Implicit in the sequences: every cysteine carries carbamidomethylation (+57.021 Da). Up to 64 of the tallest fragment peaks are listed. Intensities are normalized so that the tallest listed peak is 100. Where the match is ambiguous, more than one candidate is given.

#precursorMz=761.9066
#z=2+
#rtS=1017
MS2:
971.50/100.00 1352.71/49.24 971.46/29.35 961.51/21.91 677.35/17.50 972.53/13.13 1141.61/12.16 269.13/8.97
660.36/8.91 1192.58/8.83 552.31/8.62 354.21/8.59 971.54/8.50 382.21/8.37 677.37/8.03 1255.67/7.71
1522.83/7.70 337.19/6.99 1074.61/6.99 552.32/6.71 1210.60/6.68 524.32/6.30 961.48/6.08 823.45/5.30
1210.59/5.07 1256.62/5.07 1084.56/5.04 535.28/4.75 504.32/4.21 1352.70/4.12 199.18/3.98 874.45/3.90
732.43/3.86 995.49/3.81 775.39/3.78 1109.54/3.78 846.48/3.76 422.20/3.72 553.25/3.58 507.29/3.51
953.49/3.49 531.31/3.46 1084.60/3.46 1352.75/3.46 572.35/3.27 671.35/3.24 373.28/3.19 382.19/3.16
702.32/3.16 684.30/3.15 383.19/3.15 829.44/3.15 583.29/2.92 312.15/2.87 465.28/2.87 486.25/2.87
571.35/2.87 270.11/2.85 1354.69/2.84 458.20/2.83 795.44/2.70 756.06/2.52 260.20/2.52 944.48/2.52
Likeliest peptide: GLPNGLPVDEWGIR
P(correct): 50%
Other candidates: GIPNGLPVDEWGIR - 50%
The I/L forms fit the peaks equally well.
Measured neutral mass: 1521.799 Da
Annotated peaks (best match): 971.50 (y8), 1141.61 (y10), 269.13 (PNG internal), 660.36 (y5), 552.31 (b6), 354.21 (a4), 382.21 (b4), 524.32 (a6), 1084.56 (y9), 535.28 (b6-NH3), 1352.70 (y12), 874.45 (y7), 422.20 (b5-NH3), 953.49 (y8-H2O), 531.31 (y4), 684.30 (PVDEWG internal), 486.25 (y8++)

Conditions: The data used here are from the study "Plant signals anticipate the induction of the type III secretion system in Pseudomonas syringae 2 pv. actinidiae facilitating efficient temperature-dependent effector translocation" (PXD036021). Sample organism: Pseudomonas syringae. Cleaved with trypsin. Acquisition was done on TripleTOF 5600.